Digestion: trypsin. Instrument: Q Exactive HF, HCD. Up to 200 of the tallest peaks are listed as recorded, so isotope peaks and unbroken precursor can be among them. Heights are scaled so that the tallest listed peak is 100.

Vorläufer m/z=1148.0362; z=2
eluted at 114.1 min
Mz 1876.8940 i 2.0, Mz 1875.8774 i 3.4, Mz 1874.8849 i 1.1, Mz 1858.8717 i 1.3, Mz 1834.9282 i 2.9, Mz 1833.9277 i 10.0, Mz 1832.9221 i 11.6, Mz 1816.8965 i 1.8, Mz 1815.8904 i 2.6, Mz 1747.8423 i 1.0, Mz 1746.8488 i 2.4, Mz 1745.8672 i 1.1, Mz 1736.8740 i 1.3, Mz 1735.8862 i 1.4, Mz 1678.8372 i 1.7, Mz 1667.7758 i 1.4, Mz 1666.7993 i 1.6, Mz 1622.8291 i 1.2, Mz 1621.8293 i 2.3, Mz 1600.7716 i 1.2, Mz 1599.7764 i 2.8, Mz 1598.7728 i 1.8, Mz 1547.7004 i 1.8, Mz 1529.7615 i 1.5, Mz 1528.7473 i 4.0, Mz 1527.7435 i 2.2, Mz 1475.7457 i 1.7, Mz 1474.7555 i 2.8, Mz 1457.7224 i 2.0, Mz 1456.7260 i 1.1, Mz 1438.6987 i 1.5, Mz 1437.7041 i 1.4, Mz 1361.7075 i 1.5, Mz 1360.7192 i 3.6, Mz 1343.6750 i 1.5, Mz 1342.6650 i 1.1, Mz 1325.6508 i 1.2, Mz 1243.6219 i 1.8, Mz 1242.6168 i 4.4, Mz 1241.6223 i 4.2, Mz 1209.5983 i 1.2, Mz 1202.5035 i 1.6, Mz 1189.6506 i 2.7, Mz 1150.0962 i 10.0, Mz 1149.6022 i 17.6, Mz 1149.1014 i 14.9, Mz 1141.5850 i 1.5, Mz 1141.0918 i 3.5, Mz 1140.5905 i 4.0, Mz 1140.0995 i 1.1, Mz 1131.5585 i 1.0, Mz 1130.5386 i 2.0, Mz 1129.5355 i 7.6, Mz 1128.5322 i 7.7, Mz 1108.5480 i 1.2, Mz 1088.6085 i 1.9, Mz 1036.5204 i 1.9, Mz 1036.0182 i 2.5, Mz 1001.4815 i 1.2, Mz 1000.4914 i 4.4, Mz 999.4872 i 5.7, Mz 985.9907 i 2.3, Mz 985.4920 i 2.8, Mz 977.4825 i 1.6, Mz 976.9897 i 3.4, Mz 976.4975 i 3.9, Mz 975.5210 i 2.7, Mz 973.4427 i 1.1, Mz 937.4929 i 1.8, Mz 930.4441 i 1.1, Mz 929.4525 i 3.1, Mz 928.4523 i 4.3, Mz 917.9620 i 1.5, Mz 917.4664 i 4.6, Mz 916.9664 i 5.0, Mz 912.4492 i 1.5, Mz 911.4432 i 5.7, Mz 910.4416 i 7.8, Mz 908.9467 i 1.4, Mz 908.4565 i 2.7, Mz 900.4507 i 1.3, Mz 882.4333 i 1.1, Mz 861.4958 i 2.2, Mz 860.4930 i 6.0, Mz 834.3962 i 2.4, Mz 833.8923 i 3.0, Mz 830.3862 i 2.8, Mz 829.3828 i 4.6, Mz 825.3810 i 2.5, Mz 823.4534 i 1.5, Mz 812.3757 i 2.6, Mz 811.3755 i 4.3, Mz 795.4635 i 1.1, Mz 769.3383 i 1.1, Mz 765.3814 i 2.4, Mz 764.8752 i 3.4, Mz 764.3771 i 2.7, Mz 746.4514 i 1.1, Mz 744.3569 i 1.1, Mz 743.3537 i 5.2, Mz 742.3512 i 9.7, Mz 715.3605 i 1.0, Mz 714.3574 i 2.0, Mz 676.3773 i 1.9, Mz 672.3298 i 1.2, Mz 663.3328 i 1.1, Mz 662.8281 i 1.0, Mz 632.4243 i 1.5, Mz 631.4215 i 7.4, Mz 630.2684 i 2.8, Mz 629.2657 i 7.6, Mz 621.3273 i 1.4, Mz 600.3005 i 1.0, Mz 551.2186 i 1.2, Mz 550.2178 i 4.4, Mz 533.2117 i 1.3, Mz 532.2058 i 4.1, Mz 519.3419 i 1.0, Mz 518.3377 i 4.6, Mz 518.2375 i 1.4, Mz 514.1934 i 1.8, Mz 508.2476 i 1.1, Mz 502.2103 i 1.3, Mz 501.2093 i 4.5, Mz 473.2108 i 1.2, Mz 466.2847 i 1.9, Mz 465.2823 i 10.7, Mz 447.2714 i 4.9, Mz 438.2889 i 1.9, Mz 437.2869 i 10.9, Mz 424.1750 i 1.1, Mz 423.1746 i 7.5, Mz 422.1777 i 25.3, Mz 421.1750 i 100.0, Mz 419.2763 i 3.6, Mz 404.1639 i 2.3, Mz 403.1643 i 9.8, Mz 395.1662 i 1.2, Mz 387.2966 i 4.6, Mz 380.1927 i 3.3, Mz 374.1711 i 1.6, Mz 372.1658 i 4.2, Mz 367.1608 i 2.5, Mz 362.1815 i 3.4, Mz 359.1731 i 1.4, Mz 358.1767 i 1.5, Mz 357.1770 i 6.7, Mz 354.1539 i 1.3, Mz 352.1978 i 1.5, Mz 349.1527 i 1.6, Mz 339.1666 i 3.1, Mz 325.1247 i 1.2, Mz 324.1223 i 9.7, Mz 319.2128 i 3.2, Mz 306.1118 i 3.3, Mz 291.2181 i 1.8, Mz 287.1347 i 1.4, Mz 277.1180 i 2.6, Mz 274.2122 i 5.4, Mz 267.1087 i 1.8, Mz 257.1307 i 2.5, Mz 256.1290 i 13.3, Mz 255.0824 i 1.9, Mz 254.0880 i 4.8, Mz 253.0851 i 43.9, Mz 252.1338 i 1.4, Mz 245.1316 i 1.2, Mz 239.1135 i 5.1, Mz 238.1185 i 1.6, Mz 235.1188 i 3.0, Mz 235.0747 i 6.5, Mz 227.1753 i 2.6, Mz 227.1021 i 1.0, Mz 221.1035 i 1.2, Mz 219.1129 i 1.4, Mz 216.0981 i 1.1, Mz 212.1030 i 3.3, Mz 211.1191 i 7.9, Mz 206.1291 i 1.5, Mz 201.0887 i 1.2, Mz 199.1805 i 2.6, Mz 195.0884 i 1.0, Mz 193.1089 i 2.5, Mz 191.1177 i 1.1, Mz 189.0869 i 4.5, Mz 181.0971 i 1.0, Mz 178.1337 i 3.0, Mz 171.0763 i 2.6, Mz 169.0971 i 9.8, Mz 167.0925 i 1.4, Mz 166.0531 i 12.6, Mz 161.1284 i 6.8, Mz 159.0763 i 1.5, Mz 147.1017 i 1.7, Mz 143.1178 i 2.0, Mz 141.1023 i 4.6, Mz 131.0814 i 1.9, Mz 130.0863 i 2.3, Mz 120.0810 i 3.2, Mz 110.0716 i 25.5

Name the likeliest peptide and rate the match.
AYHEQLSVAEITNAAFEPASM(+15.99) (almost certain, 99%)

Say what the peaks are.
- y4, 421.1750
- y2, 253.0851
- immonium H, 110.0716
- y4 13C, 422.1777
- int PAS, 256.1290
- y1, 166.0531
- y4-H2O, 403.1643
- int PA, 169.0971
- y3, 324.1223
- b6, 742.3512
- b8-H2O, 910.4416
- b10, 1128.5322
- b5, 629.2657
- b10 13C, 1129.5355
- y4-CH4SO, 357.1770
- y2-H2O, 235.0747
- b9, 999.4872
- b8-H2O 13C, 911.4432
- b6 13C, 743.3537
- int HE-CO, 239.1135
- y2 13C, 254.0880
- int PA-CO, 141.1023
- b7, 829.3828
- b4, 501.2093
- y2-CH4SO, 189.0869
- b11 13C, 1242.6168
- b9 13C, 1000.4914
- y5, 550.2178
- b8, 928.4523
- b7-H2O, 811.3755
- b3, 372.1658
- b11, 1241.6223
- y5-H2O, 532.2058
- b14 13C, 1528.7473
- b14(2+) 13C, 764.8752
- y3-H2O, 306.1118
- immonium F, 120.0810
- b8 13C, 929.4525
- b7 13C, 830.3862
- b5 13C, 630.2684
- b15 13C, 1599.7764
- b14(2+), 764.3771
- int FE, 277.1180
- b7-H2O 13C, 812.3757
- int PAS 13C, 257.1307
- b14(2+) 13C2, 765.3814
- y4-H2O 13C, 404.1639
- b14, 1527.7435
- b10 13C2, 1130.5386
- a6, 714.3574
- int AS-CO, 131.0814
- int HE, 267.1087
- b15, 1598.7728
- b11 13C2, 1243.6219
- int PAS-H2O, 238.1185
- int FEP, 374.1711
- y16, 1666.7993
- y4-CH4SO 13C, 358.1767
- b8-H2O 13C2, 912.4492
- b14 13C2, 1529.7615
- b12 13C, 1343.6750
- b13-H2O, 1438.6987
- int AS, 159.0763
- int TNA, 287.1347
- int AF, 219.1129
- y5-H2O 13C, 533.2117
- b4 13C, 502.2103
- b3-H2O, 354.1539
- int HEQ, 395.1662
- a4, 473.2108
- b15 13C2, 1600.7716
- y3 13C, 325.1247
- int AE, 201.0887
- y5 13C, 551.2186
- int HEQL, 508.2476
- b12, 1342.6650
- int TN, 216.0981
- b6 13C2, 744.3569
- b17, 1874.8849
- b12-H2O(2+) 13C, 663.3328
- int AF-CO, 191.1177
- a6 13C, 715.3605
- int EP, 227.1021
- b12-H2O(2+), 662.8281

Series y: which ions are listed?
y1, y2, y3, y4, y5 and y16.

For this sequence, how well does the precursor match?
The m/z calculates to 1148.0335, so the error is +2.3 ppm.